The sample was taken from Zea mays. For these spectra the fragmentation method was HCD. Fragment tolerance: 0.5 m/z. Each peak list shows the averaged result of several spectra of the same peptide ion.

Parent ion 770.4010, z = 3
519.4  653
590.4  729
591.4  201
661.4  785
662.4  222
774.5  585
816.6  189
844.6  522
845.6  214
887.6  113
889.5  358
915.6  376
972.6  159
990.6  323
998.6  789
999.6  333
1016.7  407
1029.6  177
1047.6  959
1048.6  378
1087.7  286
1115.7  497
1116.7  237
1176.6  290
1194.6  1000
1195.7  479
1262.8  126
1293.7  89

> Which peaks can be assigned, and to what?
519.4 (y5+), 590.4 (y6+), 591.4 (y6+ 13C), 661.4 (y7+), 662.4 (y7+ 13C), 774.5 (y8+), 816.6 (a8+ or b16-NH3++), 844.6 (b8+), 845.6 (b8+ 13C), 887.6 (a9+ or b18-NH3++), 889.5 (y9+), 915.6 (b9+), 972.6 (y10-H2O+), 990.6 (y10+), 998.6 (b10-H2O+), 999.6 (b10-H2O+ 13C), 1016.7 (b10+), 1029.6 (y11-H2O+), 1047.6 (y11+), 1048.6 (y11+ 13C), 1087.7 (a11+), 1115.7 (b11+), 1116.7 (b11+ 13C), 1176.6 (y12-H2O+), 1194.6 (y12+), 1195.7 (y12+ 13C), 1262.8 (b12+), 1293.7 (y13+)

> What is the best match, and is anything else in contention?
LREFGAAVATVFGTDLAAGSEAR [0.99]

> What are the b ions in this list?
b8, b9, b10, b11 and b12.

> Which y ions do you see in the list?
y5, y6, y7, y8, y9, y10, y11, y12 and y13.